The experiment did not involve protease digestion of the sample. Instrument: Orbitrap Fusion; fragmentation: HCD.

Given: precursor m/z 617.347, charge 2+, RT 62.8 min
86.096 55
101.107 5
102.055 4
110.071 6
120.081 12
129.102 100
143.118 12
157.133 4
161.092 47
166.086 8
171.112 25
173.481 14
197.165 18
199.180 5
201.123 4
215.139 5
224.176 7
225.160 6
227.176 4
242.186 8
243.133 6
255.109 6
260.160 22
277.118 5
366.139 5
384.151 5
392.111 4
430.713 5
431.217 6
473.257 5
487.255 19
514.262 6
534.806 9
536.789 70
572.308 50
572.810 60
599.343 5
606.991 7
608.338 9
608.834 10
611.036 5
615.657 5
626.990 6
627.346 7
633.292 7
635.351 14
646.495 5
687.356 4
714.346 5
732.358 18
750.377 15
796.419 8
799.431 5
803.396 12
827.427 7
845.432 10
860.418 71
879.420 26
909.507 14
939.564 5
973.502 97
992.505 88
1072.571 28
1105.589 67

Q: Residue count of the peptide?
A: The peptide has 10 residues.

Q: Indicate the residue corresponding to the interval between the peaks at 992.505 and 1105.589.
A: The interval measures 113.084 and matches leucine or isoleucine (L/I), residue mass 113.084.

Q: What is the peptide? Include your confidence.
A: KLLEDRIAEF
Confidence: fairly high
Lower-ranked matches: KLLEDRLAEF (very low)

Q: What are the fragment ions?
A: Imm-L/I 86.096, a1 101.107, Imm-E 102.055, Imm-F 120.081, y1 166.086, b2-H2O 224.176, b2-NH3 225.160, b2 242.186, y2-H2O 277.118, int. LEDR 514.262, b9²⁺ 534.806, b5 599.343, p-H2O²⁺ 608.338, p-NH3²⁺ 608.834, y5 635.351, y6 750.377, y7 879.420, b8 939.564, y8 992.505, y9 1105.589
Probably co-isolated: KLM(+15.99)DEVAGIVAA, 2+, precursor 616.83. Ions: y2 161.092, y3 260.160, b5 633.292, b6 732.358, b7 803.396, b8 860.418, b9 973.502, b10 1072.571